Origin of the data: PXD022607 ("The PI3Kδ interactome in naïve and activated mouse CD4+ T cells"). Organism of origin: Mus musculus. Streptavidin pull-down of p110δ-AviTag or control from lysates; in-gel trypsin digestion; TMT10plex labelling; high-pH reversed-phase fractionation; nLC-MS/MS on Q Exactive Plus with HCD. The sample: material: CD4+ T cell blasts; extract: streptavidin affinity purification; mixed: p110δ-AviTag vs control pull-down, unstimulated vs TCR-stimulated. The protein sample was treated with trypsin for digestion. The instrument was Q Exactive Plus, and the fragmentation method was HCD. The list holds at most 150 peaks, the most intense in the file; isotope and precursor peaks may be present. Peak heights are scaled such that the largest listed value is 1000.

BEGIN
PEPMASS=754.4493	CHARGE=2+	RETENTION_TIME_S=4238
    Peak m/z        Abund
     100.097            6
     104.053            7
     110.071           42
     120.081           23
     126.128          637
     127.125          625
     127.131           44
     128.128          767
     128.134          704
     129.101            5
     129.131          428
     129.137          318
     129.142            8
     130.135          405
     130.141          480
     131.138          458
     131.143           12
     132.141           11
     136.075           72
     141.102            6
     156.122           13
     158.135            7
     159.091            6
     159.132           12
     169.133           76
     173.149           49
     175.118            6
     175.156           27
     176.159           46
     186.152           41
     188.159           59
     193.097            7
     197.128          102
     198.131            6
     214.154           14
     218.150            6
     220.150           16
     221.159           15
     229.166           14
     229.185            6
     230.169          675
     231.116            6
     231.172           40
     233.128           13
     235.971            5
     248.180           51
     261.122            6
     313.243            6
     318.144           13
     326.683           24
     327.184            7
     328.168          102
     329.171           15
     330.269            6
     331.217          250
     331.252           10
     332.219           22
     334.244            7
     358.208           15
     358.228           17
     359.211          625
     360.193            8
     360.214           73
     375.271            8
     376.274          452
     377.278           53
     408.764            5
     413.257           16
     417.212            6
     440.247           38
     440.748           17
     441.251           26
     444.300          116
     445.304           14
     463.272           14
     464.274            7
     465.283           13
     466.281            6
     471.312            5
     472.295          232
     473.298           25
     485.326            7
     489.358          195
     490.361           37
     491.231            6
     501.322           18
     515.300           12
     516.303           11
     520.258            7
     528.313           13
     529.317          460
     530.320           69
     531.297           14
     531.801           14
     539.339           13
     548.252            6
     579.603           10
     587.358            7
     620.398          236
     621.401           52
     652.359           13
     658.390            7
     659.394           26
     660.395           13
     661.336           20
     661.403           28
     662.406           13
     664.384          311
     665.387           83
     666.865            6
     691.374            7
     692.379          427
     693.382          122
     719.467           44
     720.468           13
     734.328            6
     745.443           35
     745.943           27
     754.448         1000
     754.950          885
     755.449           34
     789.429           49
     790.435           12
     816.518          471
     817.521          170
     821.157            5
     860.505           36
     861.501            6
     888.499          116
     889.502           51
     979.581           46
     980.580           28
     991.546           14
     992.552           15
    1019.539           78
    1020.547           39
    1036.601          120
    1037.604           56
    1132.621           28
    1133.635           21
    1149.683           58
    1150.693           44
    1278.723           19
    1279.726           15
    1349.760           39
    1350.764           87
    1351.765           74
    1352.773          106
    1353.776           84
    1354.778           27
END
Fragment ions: 376.274 (y1), 489.358 (y2), 620.398 (y3), 719.467 (y4), 816.518 (y5), 408.764 (y5^2+), 979.581 (y6), 1036.601 (y7), 1149.683 (y8), 359.211 (b1), 472.295 (b2), 529.317 (b3), 692.379 (b4), 789.429 (b5), 888.499 (b6), 1019.539 (b7), 1132.621 (b8), 331.217 (a1), 444.300 (a2), 501.322 (a3), 664.384 (a4), 860.505 (a6), 991.546 (a7), 745.443 (prec-18^2+), 754.448 (prec^2+), 169.133 (int PV-28), 197.128 (int PV), 231.116 (int VM), 233.128 (int YP-28), 261.122 (int YP), 318.144 (int GYP), 328.168 (int PVM), 360.193 (int YPV), 417.212 (int GYPV), 441.251 (int PVMI), 491.231 (int YPVM), 104.053 (Imm-M), 136.075 (Imm-Y), 230.169 (whole tag), 126.128 (tag reporter), 127.125 (tag reporter), 127.131 (tag reporter), 128.128 (tag reporter), 128.134 (tag reporter), 129.131 (tag reporter), 129.137 (tag reporter), 129.142 (tag reporter), 130.135 (tag reporter), 130.141 (tag reporter), 131.138 (tag reporter), 131.143 (tag reporter), 132.141 (tag reporter iso1), 198.131 (int PV iso1), 231.172 (whole tag iso1), 329.171 (int PVM iso1), 332.219 (a1 iso1), 360.214 (b1 iso1), 377.278 (y1 iso1), 445.304 (a2 iso1), 473.298 (b2 iso1), 490.361 (y2 iso1), 530.320 (b3 iso1), 621.401 (y3 iso1), 665.387 (a4 iso1), 693.382 (b4 iso1), 720.468 (y4 iso1), 745.943 (prec-18^2+ iso1), 754.950 (prec^2+ iso1), 755.449 (prec^2+ iso2), 790.435 (b5 iso1), 817.521 (y5 iso1), 861.501 (a6 iso1), 889.502 (b6 iso1), 980.580 (y6 iso1), 992.552 (a7 iso1), 1020.547 (b7 iso1), 1037.604 (y7 iso1), 1150.693 (y8 iso1)
Rank 1: (+229.16)-EIGYPVMIK(+229.16)
Reliability: almost certain
Competing matches: none found
Modified residues: a TMT 6/10/11-plex tag on the N-terminus and a TMT 6/10/11-plex tag on K9
Chemical formula: C65[13C]8H120N12[15N]2O17S
Theoretical neutral mass: 1506.8886 Da
Error: -3.0 ppm
Intensity explained: 90%
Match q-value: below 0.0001
Protein's organism: Mus musculus
Order taken from the database: none